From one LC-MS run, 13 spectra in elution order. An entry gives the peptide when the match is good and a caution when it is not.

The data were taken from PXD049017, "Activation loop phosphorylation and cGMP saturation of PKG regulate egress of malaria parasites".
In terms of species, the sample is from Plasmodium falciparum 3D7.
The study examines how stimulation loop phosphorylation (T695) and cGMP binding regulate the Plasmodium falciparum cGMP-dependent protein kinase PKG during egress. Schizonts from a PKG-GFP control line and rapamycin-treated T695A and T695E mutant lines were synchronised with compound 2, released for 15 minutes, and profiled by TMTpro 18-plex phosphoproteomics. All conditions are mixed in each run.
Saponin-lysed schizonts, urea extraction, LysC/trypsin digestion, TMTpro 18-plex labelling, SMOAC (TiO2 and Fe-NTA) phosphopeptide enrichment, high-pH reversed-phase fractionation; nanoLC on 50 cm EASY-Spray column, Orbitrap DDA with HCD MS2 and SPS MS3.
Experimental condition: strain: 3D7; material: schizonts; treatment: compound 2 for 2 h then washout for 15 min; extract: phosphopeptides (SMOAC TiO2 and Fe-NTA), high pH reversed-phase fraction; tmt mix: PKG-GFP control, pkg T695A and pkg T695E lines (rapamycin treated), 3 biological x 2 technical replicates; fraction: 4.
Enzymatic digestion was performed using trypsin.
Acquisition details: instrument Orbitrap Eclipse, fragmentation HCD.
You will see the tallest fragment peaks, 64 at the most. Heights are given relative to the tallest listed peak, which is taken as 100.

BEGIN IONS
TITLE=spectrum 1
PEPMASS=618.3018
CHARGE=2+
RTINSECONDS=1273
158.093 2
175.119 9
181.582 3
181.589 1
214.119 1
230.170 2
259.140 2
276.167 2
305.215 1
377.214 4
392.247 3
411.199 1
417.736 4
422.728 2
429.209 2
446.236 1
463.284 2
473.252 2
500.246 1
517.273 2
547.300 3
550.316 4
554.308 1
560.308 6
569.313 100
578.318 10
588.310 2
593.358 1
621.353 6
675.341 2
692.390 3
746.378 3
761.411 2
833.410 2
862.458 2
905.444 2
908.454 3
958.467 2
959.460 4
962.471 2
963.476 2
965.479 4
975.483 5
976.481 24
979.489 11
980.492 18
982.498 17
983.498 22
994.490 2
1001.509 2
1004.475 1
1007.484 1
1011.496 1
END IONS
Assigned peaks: 175.119 is y1; 276.167 is y2; 377.214 is y3; 392.247 is b1; 463.284 is b2; 550.316 is b3; 621.353 is b4; 692.390 is b5; 158.093 is y1-17; 259.140 is y2-17; 446.236 is y4-98; 517.273 is y5-98; 588.310 is y6-98; 675.341 is y7-98; 746.378 is y8-98; 761.411 is b6-98; 862.458 is b7-98; 593.358 is a4; 569.313 is p-98^2; 305.215 is whole tag
First choice: (tmtpro)-SASAAS(ph)TTR
Estimated probability: 98%
Elemental formula: C40[13C]7H84N13[15N]2O21P

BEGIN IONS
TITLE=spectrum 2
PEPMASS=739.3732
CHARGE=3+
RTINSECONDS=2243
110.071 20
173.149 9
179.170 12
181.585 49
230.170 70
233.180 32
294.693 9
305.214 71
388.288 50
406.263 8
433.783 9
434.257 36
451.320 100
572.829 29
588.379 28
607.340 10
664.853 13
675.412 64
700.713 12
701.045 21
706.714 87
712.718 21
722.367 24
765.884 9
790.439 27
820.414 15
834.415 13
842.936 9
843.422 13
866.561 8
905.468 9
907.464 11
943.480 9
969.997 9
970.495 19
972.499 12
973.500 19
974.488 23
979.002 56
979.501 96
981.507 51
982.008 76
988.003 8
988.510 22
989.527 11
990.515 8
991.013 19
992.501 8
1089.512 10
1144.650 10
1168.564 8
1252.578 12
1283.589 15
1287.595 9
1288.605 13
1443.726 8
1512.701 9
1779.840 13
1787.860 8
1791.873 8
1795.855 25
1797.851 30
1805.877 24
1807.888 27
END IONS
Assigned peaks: 451.320 is y1; 588.379 is y2; 294.693 is y2^2; 675.412 is y3; 790.439 is y4; 905.468 is y5; 434.257 is b1; 866.561 is b2; 433.783 is b2^2; 1144.650 is b4; 572.829 is b4^2; 974.488 is y6-98; 1089.512 is y7-98; 1252.578 is y8-98; 842.936 is y9-98^2; 607.340 is b5-98^2; 664.853 is b6-98^2; 1443.726 is b7-98; 722.367 is b7-98^2; 765.884 is b8-98^2; 834.415 is b9-98^2; 406.263 is a1; 706.714 is p-98^3; 110.071 is imm H; 305.214 is whole tag
First choice: (tmtpro)-EK(tmtpro)YDS(ph)DDSHK(tmtpro)
Estimated probability: 99%
Elemental formula: C74[13C]21H150N17[15N]6O34P

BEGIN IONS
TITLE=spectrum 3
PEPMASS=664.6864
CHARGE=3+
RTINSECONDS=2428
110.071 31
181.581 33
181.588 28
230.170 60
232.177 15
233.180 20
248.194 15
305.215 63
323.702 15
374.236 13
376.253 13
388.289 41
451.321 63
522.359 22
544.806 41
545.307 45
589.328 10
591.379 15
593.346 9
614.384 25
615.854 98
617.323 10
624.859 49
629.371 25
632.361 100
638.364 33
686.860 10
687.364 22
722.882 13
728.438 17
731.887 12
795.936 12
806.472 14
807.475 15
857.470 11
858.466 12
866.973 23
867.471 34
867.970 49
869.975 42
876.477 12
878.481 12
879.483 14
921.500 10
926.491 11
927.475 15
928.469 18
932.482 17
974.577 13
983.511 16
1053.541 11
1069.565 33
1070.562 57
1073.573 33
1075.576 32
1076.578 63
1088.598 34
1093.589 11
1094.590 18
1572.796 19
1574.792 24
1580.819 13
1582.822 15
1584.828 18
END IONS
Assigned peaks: 451.321 is y1; 522.359 is y2; 376.253 is b1; 323.702 is b3^2; 1088.598 is b7; 544.806 is b7^2; 591.379 is y3-98; 806.472 is y5-98; 921.500 is y6-98; 629.371 is b3-17; 728.438 is b4-17; 686.860 is b10-98^2; 305.215 is whole tag; 545.307 is b7^2 iso1
First choice: (tmtpro)-ANRVVEDSQS(ph)AK(tmtpro)
Estimated probability: 98%
Elemental formula: C68[13C]14H141N20[15N]4O30P

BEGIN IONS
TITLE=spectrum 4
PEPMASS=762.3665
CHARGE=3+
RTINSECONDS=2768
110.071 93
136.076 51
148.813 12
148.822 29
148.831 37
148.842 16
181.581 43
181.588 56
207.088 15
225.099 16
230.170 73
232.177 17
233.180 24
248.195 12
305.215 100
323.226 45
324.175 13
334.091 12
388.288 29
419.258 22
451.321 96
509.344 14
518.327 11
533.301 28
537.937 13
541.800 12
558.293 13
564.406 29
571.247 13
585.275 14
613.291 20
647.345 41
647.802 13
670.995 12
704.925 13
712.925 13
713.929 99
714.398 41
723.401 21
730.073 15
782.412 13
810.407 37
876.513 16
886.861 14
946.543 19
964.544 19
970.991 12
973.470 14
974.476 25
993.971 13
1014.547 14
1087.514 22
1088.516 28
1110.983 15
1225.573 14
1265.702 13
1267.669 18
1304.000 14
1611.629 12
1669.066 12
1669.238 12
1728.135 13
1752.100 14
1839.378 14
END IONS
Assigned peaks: 451.321 is y1; 564.406 is y2; 419.258 is b1; 533.301 is b2; 647.345 is b3; 810.407 is b4; 973.470 is b5; 1087.514 is b6; 876.513 is y5-98; 782.412 is a4; 110.071 is imm H; 136.076 is imm Y; 305.215 is whole tag; 1088.516 is b6 iso1
First choice: (tmtpro)-NNNYYNHSS(ph)NEIK(tmtpro)
Estimated probability: 95%
Elemental formula: C83[13C]14H148N23[15N]4O34P

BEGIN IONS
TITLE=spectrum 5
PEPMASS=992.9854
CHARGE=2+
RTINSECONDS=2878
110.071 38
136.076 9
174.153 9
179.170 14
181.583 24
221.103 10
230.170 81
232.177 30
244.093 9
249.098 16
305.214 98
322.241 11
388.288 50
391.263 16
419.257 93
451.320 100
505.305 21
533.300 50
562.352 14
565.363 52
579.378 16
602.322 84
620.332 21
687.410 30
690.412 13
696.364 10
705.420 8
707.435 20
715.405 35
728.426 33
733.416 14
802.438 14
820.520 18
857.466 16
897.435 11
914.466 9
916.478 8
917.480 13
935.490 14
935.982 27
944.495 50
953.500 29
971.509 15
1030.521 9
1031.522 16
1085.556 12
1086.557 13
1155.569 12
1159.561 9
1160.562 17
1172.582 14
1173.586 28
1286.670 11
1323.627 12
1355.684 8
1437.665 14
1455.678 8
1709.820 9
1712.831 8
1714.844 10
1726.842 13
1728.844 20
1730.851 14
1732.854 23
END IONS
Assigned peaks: 451.320 is y1; 565.363 is y2; 728.426 is y3; 857.466 is y4; 971.509 is y5; 1085.556 is y6; 419.257 is b1; 533.300 is b2; 620.332 is b3; 733.416 is b4; 953.500 is y5-18; 602.322 is b3-18; 715.405 is b4-18; 802.438 is b5-98; 916.478 is b6-98; 1030.521 is b7-98; 1159.561 is b8-98; 391.263 is a1; 505.305 is a2; 705.420 is a4; 244.093 is int. NE; 136.076 is imm Y; 305.214 is whole tag; 1086.557 is y6 iso1
First choice: (tmtpro)-NNSIS(ph)NNEYNK(tmtpro)
Estimated probability: 90%
Runners-up: (tmtpro)-NNS(ph)ISNNEYNK(tmtpro) (10%)
The site of the modification is ambiguous.
Elemental formula: C68[13C]14H132N19[15N]4O31P

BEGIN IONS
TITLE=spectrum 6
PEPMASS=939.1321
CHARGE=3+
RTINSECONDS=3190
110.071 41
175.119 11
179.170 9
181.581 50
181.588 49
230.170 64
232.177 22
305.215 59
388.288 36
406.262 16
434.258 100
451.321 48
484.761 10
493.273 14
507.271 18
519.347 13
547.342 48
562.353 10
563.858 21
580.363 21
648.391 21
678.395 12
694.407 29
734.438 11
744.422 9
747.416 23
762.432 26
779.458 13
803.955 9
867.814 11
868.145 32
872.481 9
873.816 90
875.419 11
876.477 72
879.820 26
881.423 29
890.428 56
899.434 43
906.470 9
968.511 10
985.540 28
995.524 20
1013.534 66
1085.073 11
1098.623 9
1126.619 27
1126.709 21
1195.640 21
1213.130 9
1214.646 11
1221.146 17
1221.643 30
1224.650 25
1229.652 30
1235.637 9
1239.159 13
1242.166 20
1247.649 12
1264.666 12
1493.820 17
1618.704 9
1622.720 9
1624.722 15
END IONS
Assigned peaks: 451.321 is y1; 580.363 is y2; 694.407 is y3; 1126.709 is y4; 563.858 is y4^2; 678.395 is y6^2; 434.258 is b1; 547.342 is b2; 648.391 is b3; 762.432 is b4; 876.477 is b5; 1013.534 is b6; 507.271 is b6^2; 1126.619 is b7; 562.353 is y2-18; 744.422 is b4-18; 995.524 is b6-18; 1195.640 is b8-98; 406.262 is a1; 519.347 is a2; 734.438 is a4; 985.540 is a6; 1098.623 is a7; 906.470 is p-98^3; 110.071 is imm H; 305.215 is whole tag
First choice: (tmtpro)-EITNNHLS(ph)S(ph)NDK(tmtpro)NEK(tmtpro)
Estimated probability: 99%
Elemental formula: C94[13C]21H192N26[15N]6O44P2

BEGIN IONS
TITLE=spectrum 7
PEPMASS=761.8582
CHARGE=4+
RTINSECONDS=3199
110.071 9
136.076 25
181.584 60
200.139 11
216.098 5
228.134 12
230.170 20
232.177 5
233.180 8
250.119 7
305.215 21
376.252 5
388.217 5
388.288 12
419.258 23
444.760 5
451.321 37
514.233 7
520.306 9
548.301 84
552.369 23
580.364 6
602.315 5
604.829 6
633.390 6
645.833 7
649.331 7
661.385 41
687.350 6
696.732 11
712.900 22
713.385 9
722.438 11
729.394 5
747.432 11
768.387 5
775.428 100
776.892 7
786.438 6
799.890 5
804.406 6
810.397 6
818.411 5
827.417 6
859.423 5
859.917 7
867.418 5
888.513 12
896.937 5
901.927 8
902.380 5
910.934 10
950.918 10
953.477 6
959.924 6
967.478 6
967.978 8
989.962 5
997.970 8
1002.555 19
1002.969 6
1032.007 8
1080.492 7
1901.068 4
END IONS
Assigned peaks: 451.321 is y1; 580.364 is y2; 419.258 is b1; 548.301 is b2; 661.385 is b3; 775.428 is b4; 888.513 is b5; 1002.555 is b6; 602.315 is y7-98^2; 645.833 is y8-98^2; 520.306 is a2; 633.390 is a3; 747.432 is a4; 200.139 is int. LN-28; 216.098 is int. TN; 228.134 is int. LN; 110.071 is imm H; 136.076 is imm Y; 305.215 is whole tag
First choice: (tmtpro)-NELNINYTNEM(ox)SS(ph)HNM(ox)REK(tmtpro)
Estimated probability: 90%
Runners-up: (tmtpro)-NELNINYTNEM(ox)S(ph)SHNM(ox)REK(tmtpro) (10%)
The site of the modification is ambiguous.
Elemental formula: C110[13C]14H201N32[15N]4O46PS2

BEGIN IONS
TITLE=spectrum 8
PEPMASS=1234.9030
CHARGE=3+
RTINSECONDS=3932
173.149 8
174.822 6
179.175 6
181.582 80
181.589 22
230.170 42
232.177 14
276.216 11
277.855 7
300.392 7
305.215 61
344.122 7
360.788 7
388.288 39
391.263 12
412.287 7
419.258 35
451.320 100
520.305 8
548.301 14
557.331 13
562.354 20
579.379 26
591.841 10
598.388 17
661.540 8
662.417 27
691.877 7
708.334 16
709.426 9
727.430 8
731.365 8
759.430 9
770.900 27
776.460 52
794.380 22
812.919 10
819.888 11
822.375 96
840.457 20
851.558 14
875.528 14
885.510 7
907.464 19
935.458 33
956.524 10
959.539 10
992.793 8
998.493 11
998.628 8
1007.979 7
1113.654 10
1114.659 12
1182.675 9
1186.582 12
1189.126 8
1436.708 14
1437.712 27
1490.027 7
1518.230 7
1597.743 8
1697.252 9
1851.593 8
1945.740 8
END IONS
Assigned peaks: 451.320 is y1; 579.379 is y2; 840.457 is y4; 419.258 is b1; 851.558 is b2; 998.628 is b3; 1113.654 is b4; 557.331 is b4^2; 819.888 is b8^2; 562.354 is y2-17; 662.417 is y3-64; 776.460 is y4-64; 875.528 is y5-64; 1182.675 is b5-98; 591.841 is b5-98^2; 770.900 is b8-98^2; 391.263 is a1; 344.122 is int. NDN; 305.215 is whole tag; 1114.659 is b4 iso1
First choice: (tmtpro)-NK(tmtpro)FDS(ph)ENDM(ox)EQNYTNDNVNM(ox)QK(tmtpro)
Estimated probability: 90%
Elemental formula: C132[13C]21H240N35[15N]6O58PS2

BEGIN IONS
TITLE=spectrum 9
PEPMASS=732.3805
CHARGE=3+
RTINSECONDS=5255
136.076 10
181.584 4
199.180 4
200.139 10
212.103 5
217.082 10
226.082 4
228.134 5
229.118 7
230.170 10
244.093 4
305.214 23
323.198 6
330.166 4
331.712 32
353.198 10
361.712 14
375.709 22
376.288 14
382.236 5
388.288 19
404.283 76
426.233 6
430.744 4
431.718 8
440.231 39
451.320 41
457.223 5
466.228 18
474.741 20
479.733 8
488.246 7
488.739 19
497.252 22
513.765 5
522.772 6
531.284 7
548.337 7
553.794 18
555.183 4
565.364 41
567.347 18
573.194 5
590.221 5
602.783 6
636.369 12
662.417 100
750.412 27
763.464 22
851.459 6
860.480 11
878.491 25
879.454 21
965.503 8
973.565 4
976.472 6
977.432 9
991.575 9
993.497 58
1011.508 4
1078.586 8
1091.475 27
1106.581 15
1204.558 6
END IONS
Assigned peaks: 451.320 is y1; 565.364 is y2; 662.417 is y3; 331.712 is y3^2; 763.464 is y4; 382.236 is y4^2; 878.491 is y5; 991.575 is y6; 404.283 is b1; 567.347 is b2; 977.432 is b5; 1091.475 is b6; 1204.558 is b7; 548.337 is y2-17; 323.198 is y3-17^2; 860.480 is y5-18; 430.744 is y5-18^2; 973.565 is y6-18; 636.369 is b3-98; 750.412 is b4-98; 879.454 is b5-98; 993.497 is b6-98; 1106.581 is b7-98; 376.288 is a1; 200.139 is int. NI-28; 212.103 is int. PN; 217.082 is int. DT; 226.082 is int. NE-18; 228.134 is int. NI; 229.118 is int. ID; 244.093 is int. NE; 330.166 is int. IDT; 136.076 is imm Y; 305.214 is whole tag
First choice: (tmtpro)-VYS(ph)NENIIDTPNK(tmtpro)
Estimated probability: 99%
Elemental formula: C81[13C]14H154N19[15N]4O33P

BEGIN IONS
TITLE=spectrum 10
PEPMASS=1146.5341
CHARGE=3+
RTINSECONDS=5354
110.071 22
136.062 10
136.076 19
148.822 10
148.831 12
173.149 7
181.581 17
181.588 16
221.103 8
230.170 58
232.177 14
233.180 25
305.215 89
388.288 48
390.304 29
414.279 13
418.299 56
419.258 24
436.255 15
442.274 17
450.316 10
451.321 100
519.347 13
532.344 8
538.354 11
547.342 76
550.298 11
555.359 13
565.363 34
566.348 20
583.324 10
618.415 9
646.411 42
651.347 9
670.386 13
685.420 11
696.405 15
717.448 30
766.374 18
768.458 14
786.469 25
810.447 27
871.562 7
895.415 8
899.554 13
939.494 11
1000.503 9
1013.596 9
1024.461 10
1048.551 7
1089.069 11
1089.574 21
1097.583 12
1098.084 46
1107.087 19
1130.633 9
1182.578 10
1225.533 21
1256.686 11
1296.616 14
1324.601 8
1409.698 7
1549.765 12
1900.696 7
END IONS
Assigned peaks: 451.321 is y1; 566.348 is y2; 419.258 is b1; 550.298 is b2; 651.347 is b3; 766.374 is b4; 895.415 is b5; 1024.461 is b6; 1225.533 is b8; 1324.601 is b9; 1296.616 is a9; 305.215 is whole tag
First choice: (tmtpro)-NMTDEESNVISMSEGK(tmtpro)DS(ph)NDDK(tmtpro)
Estimated probability: 45%
Runners-up: (tmtpro)-NMTDEESNVIS(ph)MSEGK(tmtpro)DSNDDK(tmtpro) (25%); (tmtpro)-NMTDEESNVISMS(ph)EGK(tmtpro)DSNDDK(tmtpro) (20%)
The site of the modification is ambiguous.

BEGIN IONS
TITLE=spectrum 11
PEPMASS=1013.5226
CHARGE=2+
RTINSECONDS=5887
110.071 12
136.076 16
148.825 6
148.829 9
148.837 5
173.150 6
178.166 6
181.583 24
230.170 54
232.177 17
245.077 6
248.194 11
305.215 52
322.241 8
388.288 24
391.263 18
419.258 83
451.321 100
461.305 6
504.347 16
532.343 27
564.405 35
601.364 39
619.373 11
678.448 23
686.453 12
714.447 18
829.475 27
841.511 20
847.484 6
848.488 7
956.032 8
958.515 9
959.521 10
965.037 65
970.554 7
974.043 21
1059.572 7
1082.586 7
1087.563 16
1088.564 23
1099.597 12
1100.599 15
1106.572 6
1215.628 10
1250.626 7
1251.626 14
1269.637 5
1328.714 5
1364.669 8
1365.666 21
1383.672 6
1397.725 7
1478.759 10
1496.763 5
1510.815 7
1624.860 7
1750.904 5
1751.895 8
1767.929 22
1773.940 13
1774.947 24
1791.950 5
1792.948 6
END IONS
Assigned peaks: 451.321 is y1; 564.405 is y2; 678.448 is y3; 841.511 is y4; 970.554 is y5; 1099.597 is y6; 419.258 is b1; 532.343 is b2; 601.364 is b3-98; 714.447 is b4-98; 829.475 is b5-98; 958.515 is b6-98; 1087.563 is b7-98; 1250.626 is b8-98; 1364.669 is b9-98; 391.263 is a1; 504.347 is a2; 245.077 is int. DE; 136.076 is imm Y; 305.215 is whole tag; 1100.599 is y6 iso1
First choice: (tmtpro)-NIS(ph)IDEEYNLK(tmtpro)
Estimated probability: 99%
Elemental formula: C74[13C]14H143N16[15N]4O31P

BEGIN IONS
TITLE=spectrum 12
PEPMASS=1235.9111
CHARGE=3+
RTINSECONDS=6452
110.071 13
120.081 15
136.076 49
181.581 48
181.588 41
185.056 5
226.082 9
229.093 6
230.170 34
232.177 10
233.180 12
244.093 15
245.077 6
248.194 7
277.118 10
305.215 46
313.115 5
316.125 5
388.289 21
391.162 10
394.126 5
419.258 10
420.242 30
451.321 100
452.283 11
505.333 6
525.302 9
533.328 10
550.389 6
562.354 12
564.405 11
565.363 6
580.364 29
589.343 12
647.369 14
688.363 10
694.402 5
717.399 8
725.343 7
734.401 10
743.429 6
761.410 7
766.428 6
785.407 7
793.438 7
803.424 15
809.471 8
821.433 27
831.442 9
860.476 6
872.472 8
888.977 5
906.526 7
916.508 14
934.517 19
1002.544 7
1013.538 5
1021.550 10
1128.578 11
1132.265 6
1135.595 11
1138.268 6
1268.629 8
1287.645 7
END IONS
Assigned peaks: 451.321 is y1; 580.364 is y2; 809.471 is y4; 420.242 is b1; 533.328 is b2; 647.369 is b3; 734.401 is b4; 821.433 is b5; 934.517 is b6; 1021.550 is b7; 1135.595 is b8; 562.354 is y2-18; 1268.629 is y9-98; 803.424 is b5-18; 916.508 is b6-18; 505.333 is a2; 793.438 is a5; 906.526 is a6; 316.125 is int. SNN; 391.162 is int. NEF; 120.081 is imm F; 305.215 is whole tag
First choice: (tmtpro)-DINSSISNNSEEINEFEIDSSTS(ph)TQEK(tmtpro)
Estimated probability: 30%
Runners-up: (tmtpro)-DINSSISNNSEEINEFEIDS(ph)STSTQEK(tmtpro) (20%); (tmtpro)-DINSSISNNSEEINEFEIDSS(ph)TSTQEK(tmtpro) (15%); (tmtpro)-DINSSISNNSEEINEFEIDSST(ph)STQEK(tmtpro) (10%); something unlisted (25%)
The site of the modification is ambiguous.

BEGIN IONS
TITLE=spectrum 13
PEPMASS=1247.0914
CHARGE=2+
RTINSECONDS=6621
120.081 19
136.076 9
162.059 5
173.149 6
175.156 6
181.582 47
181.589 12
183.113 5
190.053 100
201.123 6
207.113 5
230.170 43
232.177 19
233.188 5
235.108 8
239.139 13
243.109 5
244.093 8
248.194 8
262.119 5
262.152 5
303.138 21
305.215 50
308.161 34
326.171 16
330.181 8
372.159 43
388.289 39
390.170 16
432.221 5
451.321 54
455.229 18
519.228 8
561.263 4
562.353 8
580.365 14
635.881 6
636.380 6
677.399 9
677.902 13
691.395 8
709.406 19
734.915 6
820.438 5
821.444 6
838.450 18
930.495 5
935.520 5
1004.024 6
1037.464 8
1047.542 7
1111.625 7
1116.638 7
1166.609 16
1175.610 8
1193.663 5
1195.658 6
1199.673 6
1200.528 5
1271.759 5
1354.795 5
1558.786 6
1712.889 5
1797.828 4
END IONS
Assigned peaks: 451.321 is y1; 580.365 is y2; 709.406 is y3; 838.450 is y4; 190.053 is b1; 303.138 is b2; 390.170 is b3; 562.353 is y2-18; 691.395 is y3-18; 820.438 is y4-18; 734.915 is y7-98^2; 239.139 is b2-64; 326.171 is b3-64; 372.159 is b3-18; 519.228 is b4-18; 162.059 is a1; 120.081 is imm F; 305.215 is whole tag
First choice: (ac)-M(ox)ISFFNEDT(ph)K(tmtpro)EEEK(tmtpro)
Estimated probability: 98%
Elemental formula: C94[13C]14H168N19[15N]4O39PS